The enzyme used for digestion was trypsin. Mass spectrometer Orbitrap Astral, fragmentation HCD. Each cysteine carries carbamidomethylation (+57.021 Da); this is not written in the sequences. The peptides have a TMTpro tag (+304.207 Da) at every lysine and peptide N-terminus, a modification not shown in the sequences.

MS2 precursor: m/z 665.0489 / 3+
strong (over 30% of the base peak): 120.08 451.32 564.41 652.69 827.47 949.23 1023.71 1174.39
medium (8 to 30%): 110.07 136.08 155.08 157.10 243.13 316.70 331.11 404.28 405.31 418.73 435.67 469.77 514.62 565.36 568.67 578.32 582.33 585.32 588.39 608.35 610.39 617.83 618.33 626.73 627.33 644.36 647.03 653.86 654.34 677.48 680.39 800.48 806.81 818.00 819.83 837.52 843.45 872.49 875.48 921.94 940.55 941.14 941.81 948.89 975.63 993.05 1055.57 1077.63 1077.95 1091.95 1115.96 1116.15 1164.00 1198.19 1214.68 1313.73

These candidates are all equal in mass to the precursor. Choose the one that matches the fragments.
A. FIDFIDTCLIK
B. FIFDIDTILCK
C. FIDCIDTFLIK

The peptide is FIDFIDTCLIK (A). Matched b and y ions per candidate: 10 for A, 6 for B and 6 for C.

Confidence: confident
Identified fragments: F immonium at 120.08; y1 at 451.32; y10(3+) at 514.62; y2 at 564.41; b2 at 565.36; y3 at 677.48; b3 at 680.39; b4 at 827.47; y4 at 837.52; b5 at 940.55; b6 at 1055.57; y8 at 1313.73